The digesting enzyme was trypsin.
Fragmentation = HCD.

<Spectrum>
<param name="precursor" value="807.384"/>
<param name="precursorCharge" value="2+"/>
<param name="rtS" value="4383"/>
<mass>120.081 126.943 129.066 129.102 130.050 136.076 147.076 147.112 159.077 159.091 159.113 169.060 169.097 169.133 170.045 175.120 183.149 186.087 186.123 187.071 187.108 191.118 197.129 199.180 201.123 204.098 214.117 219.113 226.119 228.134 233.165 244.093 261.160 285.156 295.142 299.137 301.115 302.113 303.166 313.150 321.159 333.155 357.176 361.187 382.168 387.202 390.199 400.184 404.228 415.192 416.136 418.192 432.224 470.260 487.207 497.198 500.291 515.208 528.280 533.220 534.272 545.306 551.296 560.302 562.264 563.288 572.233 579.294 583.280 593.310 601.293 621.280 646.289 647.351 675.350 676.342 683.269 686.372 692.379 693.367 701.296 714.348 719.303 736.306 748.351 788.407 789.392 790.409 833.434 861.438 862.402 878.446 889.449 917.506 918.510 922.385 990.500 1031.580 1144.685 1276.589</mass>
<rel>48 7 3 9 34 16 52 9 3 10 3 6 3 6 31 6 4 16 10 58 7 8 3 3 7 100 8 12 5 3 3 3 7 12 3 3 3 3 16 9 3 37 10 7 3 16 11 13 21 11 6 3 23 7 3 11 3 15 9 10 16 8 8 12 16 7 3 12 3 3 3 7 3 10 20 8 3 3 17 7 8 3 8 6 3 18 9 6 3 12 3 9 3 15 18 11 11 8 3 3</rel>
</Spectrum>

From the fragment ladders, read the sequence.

The precursor ion (m/z 807.384, charge 2+) has a neutral mass of 1612.753 Da.

Reading from the C-terminal end, the y series starts at water plus a proton (19.018):
y1 147.076: +128.058 = Q
y2 204.098: +57.022 = G
y3 303.166: +99.068 = V
y4 390.199: +87.033 = S
y 621.280: +231.081 = perhaps A + C(+57.02) (order unknown)
y 736.306: +115.026 = D
y 922.385: +186.079 = W
Whole peptide (MH+) minus the last y ion: 691.38 = residues not identified by this step

b ladder as read from the N-terminus, with a proton (1.007) as the base:
b2 219.113: +218.106 = perhaps A + F (order unknown)
b3 333.155: +114.042 = N
b4 432.224: +99.069 = V
b5 579.294: +147.070 = F
b6 692.379: +113.085 = L/I
b7 878.446: +186.067 = W

Combined: (218.106 Da)NVFLWD(231.081 Da)SVGQ. These steps give only the mass of each gap. Leu and Ile weigh the same, so both are written L.

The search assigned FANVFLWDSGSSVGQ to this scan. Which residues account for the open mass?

FA weighs 218.106, for the gap of 218.106.
SGS weighs 231.086, for the gap of 231.081.
Whole peptide: calculated 1612.752 Da, measured 1612.753.

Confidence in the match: secure
Peaks accounted for:
120.081 imm F
129.066 y1-H2O
130.050 y1-NH3
147.076 y1
159.091 imm W
159.113 int(SV-CO)
169.097 int(SV-H2O)
186.087 y2-H2O
186.123 int(NV-CO)
187.071 y2-NH3
187.108 int(SV)
191.118 a2
204.098 y2
214.117 int(NV)
219.113 b2
233.165 int(FL-CO)
261.160 int(FL)
285.156 y3-H2O
302.113 int(WD)
303.166 y3
333.155 b3
361.187 int(NVF)
390.199 y4
404.228 a4
415.192 b4-NH3
432.224 b4
551.296 a5
562.264 b5-NH3
579.294 b5
621.280 y7
675.350 b6-NH3
692.379 b6
736.306 y8
861.438 b7-NH3
878.446 b7
922.385 y9